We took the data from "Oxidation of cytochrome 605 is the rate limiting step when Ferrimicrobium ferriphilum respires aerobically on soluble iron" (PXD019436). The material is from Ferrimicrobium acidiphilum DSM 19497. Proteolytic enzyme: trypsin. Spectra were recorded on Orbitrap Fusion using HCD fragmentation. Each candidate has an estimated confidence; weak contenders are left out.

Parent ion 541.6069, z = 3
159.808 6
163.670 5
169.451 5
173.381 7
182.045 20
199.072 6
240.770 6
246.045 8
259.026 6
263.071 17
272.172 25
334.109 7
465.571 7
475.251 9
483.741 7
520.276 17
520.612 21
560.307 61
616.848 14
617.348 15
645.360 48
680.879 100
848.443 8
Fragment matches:
272.172 y2+
475.251 y8++
560.307 y10++
616.848 y11++
645.360 y12++
680.879 y13++
263.071 b2+
334.109 b3+
199.072 b2-CH4SO+
520.276 prec-CH4SO+++
520.612 prec-CH4SO+++ M+1
617.348 y11++ M+1
Best hit: DM[Oxidation]AGLGLARPHSEPR (prob. 90%)
Elemental formula: C67H111N23O22S
Theoretical neutral mass: 1621.7995 Da
Mass error: -0.4 ppm
Matched intensity: 80%
Backbone bonds with an ion: 6 of 14
From protein: L-cysteine:1D-myo-inositol 2-amino-2-deoxy-alpha-D-glucopyranoside ligase (mshC, A0A0D8FY50)
Neutral mass: 1621.799 Da
Order taken from the database: D1-M2, G6-L7, A8-E13, P14-R15